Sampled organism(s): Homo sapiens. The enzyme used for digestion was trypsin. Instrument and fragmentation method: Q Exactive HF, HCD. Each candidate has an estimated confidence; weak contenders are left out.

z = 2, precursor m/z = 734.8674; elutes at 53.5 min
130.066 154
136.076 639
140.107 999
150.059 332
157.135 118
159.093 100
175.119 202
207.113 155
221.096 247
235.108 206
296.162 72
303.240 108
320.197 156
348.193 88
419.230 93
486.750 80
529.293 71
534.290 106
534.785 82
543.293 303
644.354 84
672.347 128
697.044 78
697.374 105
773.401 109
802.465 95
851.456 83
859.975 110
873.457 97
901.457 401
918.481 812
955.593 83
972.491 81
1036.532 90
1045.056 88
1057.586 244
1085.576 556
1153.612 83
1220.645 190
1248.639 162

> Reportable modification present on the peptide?
Yes. Modification(s): propionylation on K8.

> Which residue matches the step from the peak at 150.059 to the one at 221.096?
The step is 71.037; alanine (A) has residue mass 71.037 and matches it.

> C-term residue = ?
M, that is, methionine.

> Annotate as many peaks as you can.
136.076 imm. Y, 150.059 y1, 159.093 imm. W, 221.096 y2, 419.230 K[+56.0262]YA internal, 534.290 b8-18^2, 543.293 b8^2, 644.354 a5, 672.347 b5, 773.401 b6, 873.457 a7, 901.457 b7, 1057.586 a8, 1085.576 b8, 1220.645 a9, 1248.639 b9

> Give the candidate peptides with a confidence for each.
ISREWTQK[+56.0262]YAM - 90%

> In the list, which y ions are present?
y1 and y2.

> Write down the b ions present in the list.
b5, b6, b7, b8 and b9.

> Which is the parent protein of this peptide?
Ubiquitin-conjugating enzyme E2 D3 (UBE2D3, P61077), residues 137 to 147.

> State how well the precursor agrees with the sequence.
Calculated m/z: 734.8663; error: +1.5 ppm.